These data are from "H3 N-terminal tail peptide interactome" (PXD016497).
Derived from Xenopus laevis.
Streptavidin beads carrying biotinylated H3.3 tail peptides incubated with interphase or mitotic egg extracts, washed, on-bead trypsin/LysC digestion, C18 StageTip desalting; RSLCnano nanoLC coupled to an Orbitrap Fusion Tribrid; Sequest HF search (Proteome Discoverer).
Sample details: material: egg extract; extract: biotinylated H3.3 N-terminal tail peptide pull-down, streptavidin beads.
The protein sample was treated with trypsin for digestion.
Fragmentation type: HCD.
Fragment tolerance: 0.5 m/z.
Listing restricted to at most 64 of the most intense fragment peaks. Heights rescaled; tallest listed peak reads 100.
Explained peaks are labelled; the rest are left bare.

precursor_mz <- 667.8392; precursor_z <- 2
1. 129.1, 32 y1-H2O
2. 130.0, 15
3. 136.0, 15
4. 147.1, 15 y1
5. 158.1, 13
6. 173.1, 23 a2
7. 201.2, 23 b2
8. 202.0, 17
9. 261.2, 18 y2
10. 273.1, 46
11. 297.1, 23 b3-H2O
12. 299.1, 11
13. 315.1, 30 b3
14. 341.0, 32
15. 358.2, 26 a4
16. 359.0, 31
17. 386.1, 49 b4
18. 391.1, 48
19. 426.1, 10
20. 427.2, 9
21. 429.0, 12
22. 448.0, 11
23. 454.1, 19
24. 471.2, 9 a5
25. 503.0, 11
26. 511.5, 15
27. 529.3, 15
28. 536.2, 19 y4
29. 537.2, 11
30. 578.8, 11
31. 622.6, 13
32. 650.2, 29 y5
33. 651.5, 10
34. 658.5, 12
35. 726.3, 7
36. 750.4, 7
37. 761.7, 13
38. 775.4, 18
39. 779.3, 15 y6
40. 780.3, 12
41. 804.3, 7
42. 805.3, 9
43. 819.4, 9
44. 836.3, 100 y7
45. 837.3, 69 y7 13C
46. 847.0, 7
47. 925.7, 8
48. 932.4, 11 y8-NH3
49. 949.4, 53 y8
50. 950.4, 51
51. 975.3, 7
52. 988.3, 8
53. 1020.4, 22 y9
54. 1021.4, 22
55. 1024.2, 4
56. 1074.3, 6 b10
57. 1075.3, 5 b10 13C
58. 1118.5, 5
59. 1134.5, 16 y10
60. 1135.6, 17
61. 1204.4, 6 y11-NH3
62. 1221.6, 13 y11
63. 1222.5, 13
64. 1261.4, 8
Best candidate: ISNALGENFQNK
Confidence: 99%
Other possibilities: nothing close
Molecular formula: C57H91N17O20; Theoretical neutral mass: 1333.6626 Da; Error: +0.9 ppm; Matched intensity: 50%; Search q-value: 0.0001; Measured neutral mass: 1333.664 Da